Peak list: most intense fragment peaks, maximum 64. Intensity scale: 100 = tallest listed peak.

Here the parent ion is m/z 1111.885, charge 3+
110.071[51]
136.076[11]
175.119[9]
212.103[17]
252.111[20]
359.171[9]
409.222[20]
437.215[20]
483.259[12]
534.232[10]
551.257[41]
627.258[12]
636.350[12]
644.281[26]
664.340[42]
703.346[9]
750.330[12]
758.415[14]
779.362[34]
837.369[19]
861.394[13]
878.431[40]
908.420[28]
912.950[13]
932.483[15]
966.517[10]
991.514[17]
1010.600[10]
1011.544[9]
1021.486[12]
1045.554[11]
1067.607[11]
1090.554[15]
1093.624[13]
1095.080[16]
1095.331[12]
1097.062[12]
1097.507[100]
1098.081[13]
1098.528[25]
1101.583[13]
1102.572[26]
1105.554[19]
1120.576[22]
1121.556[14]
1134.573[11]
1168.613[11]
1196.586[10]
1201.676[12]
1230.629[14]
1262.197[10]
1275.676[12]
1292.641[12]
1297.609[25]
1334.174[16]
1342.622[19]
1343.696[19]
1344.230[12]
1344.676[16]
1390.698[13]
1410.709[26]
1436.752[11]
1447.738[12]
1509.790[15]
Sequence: [Carbamidomethyl]-M[Oxidation]KEIAEAYLGYPVTNAVITVPAYFNDSQR
Assignment confidence: speculative
Competing matches: M[Oxidation]K[Carbamidomethyl]EIAEAYLGYPVTNAVITVPAYFNDSQR (speculative)
Measured neutral mass: 3332.633 Da
Ion assignments for the first candidate:
110.071[51] "none"
136.076[11] "imm Y"
175.119[9] "y1"
212.103[17] "none"
252.111[20] "none"
359.171[9] "none"
409.222[20] "none"
437.215[20] "none"
483.259[12] "internal-PVTNA"
534.232[10] "none"
551.257[41] "none"
627.258[12] "none"
636.350[12] "none"
644.281[26] "none"
664.340[42] "none"
703.346[9] "none"
750.330[12] "none"
758.415[14] "none"
779.362[34] "none"
837.369[19] "none"
861.394[13] "none"
878.431[40] "none"
908.420[28] "none"
912.950[13] "b16++"
932.483[15] "none"
966.517[10] "none"
991.514[17] "none"
1010.600[10] "none"
1011.544[9] "none"
1021.486[12] "none"
1045.554[11] "none"
1067.607[11] "none"
1090.554[15] "p-CH4SO+++"
1093.624[13] "none"
1095.080[16] "none"
1095.331[12] "none"
1097.062[12] "none"
1097.507[100] "y9"
1098.081[13] "none"
1098.528[25] "none"
1101.583[13] "none"
1102.572[26] "none"
1105.554[19] "none"
1120.576[22] "none"
1121.556[14] "none"
1134.573[11] "none"
1168.613[11] "none"
1196.586[10] "y10"
1201.676[12] "none"
1230.629[14] "none"
1262.197[10] "none"
1275.676[12] "b23-H2O++"
1292.641[12] "none"
1297.609[25] "y11"
1334.174[16] "none"
1342.622[19] "b11"
1343.696[19] "none"
1344.230[12] "none"
1344.676[16] "y24++"
1390.698[13] "none"
1410.709[26] "y12"
1436.752[11] "y26++"
1447.738[12] "none"
1509.790[15] "y13"

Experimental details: Protease for the digest: trypsin. How were the ions fragmented? By HCD.